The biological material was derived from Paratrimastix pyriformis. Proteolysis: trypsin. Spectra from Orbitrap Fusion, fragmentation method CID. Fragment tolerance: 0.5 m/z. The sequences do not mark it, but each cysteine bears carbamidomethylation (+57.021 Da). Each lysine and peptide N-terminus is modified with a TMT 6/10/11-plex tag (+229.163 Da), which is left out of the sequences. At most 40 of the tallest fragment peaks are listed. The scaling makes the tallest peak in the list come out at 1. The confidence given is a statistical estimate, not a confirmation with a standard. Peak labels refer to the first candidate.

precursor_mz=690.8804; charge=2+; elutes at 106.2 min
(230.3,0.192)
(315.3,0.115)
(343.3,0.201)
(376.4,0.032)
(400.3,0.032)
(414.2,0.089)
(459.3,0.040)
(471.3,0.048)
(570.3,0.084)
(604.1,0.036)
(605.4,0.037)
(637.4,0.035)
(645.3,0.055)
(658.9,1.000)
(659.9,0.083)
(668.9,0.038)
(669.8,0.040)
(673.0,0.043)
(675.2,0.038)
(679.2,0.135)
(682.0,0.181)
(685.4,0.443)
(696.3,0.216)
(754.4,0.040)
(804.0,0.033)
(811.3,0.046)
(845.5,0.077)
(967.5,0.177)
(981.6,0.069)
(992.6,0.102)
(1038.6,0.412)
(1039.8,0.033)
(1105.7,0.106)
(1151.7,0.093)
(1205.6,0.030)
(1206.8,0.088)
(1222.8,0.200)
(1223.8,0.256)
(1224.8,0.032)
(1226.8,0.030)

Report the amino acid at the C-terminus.
It is arginine (R).

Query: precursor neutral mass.
1379.746 Da, found by subtracting 1.00728 from the m/z and multiplying the difference by 2.

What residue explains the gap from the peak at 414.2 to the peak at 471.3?
The gap amounts to 57.1; the matching residue is glycine (G) at residue mass 57.0.

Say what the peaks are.
685.4 = b5+, 1038.6 = y9+, 696.3 = y5+, 343.3 = b1+, 682.0 = precursor-H2O++, 967.5 = y8+, 315.3 = a1+, 1105.7 = b8+, 992.6 = b7+, 414.2 = b2+, 1206.8 = b9+, 570.3 = b4+, 845.5 = b6+, 471.3 = b3+, 811.3 = y6+, 1039.8 = y9+ iso1

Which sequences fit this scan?
IAGVDCFITR - almost certain, 99%

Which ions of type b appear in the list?
b1, b2, b3, b4, b5, b6, b7, b8 and b9.

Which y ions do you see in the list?
y5, y6, y8 and y9.

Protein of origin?
Aminomethyltransferase (PAPYR_11848, A0ABQ8U2Y0), residues 253 to 262; number of other genes with the same peptide: 1.